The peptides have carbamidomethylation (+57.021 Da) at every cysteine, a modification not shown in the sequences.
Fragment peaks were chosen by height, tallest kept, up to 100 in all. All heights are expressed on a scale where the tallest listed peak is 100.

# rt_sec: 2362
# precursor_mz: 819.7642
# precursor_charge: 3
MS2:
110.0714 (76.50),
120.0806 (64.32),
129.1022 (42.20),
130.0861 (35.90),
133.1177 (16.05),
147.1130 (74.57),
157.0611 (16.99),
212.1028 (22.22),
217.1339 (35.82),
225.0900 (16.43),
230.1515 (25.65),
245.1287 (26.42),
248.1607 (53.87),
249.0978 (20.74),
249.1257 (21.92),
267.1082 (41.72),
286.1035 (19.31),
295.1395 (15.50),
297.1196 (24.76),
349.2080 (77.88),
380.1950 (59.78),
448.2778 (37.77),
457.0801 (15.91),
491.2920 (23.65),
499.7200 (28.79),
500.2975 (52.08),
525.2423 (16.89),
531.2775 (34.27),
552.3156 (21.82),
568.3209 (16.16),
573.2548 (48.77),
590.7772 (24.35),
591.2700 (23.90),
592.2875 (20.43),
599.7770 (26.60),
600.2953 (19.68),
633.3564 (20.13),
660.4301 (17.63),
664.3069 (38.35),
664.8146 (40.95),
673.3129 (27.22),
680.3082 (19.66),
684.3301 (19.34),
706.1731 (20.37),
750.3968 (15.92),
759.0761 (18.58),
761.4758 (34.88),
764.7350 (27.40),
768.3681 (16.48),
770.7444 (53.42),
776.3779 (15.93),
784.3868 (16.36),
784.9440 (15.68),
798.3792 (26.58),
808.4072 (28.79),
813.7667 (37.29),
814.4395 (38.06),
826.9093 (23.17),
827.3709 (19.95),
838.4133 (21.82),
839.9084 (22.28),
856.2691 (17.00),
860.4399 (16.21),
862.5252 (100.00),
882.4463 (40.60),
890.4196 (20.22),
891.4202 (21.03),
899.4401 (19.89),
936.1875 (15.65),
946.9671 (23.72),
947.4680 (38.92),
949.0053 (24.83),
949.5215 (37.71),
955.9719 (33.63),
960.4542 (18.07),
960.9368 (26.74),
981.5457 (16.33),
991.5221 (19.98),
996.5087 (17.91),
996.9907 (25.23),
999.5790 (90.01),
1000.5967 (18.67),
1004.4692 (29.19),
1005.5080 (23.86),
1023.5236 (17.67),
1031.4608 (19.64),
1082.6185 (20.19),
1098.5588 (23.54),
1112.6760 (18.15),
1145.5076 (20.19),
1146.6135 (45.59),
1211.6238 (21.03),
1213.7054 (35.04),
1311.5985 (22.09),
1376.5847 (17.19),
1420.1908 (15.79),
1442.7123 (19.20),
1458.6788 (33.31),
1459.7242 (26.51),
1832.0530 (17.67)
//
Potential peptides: {"FPNTTHEGFNVTLHTTLVVTTK": "99%"}
Modifications: none
Elemental formula: C111H173N29O34
Calculated mass: 2456.2700 Da
Order taken from the database: N3-T5, H6-E7, G8-F9
Peak identities: {"Imm-H": 110.0714, "Imm-F": 120.0806, "y1-H2O": 129.1022, "y1-NH3": 130.0861, "y1": 147.1130, "PN internal": 212.1028, "a2": 217.1339, "y2-H2O": 230.1515, "b2": 245.1287, "y2": 248.1607, "HE-H2O internal": 249.0978, "HE internal": 267.1082, "y3": 349.2080, "y4": 448.2778, "y9-H2O²⁺": 491.2920, "y9²⁺": 500.2975, "b10²⁺": 573.2548, "y6": 660.4301, "b12-H2O²⁺": 664.3069, "b12-H2O²⁺ iso1": 664.8146, "b12²⁺": 673.3129, "b6-H2O": 680.3082, "y7": 761.4758, "y21³⁺": 770.7444, "b14²⁺": 798.3792, "parent-H2O³⁺": 813.7667, "b7": 827.3709, "b15-H2O²⁺": 839.9084, "y8": 862.5252, "b16-H2O²⁺": 890.4196, "b16²⁺": 899.4401, "b17-H2O²⁺": 946.9671, "b17-NH3²⁺": 947.4680, "y17²⁺": 949.0053, "b17²⁺": 955.9719, "b18-H2O²⁺": 996.5087, "b18-NH3²⁺": 996.9907, "y9": 999.5790, "b18²⁺": 1005.5080, "b9": 1031.4608, "y20-NH3²⁺": 1098.5588, "y10": 1112.6760, "b10": 1145.5076, "y21-H2O²⁺": 1146.6135, "y11": 1213.7054}

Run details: Sample conditions: run type: standard. How were the ions fragmented? By HCD. The peptides are synthetic standards.